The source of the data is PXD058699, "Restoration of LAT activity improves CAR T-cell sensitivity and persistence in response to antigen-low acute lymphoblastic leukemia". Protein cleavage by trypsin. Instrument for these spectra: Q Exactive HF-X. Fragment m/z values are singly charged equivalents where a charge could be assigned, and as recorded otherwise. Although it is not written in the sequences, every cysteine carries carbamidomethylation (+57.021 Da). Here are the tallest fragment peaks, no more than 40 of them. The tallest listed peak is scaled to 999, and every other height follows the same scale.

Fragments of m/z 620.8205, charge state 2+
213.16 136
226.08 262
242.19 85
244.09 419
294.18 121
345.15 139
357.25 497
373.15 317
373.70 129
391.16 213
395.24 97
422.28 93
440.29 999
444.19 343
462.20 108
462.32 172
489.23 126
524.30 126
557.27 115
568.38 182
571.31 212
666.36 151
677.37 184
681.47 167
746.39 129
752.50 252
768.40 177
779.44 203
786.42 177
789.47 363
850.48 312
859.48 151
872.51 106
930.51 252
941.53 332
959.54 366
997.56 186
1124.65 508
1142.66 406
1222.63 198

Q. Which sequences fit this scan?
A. ENFALKT[Phospho]PLK, 99%

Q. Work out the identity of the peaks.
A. {"y3+": 357.25, "y5+": 666.36, "y6+": 779.44, "y7+": 850.48, "y8+": 997.56, "b2+": 244.09, "b3+": 391.16, "b4+": 462.20, "y2-H2O+": 242.19, "y4-H3PO4+": 440.29, "y5-H3PO4+": 568.38, "y6-H3PO4+": 681.47, "y7-H3PO4+": 752.50, "b2-H2O+": 226.08, "b3-H2O+": 373.15, "b4-H2O+": 444.19, "b5-H2O+": 557.27, "b7-H3PO4+": 786.42}

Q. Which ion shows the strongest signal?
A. m/z 440.29 corresponds to y4-H3PO4+, i.e. the last 4 residues (TPLK), charge 1+ after loss of phosphoric acid.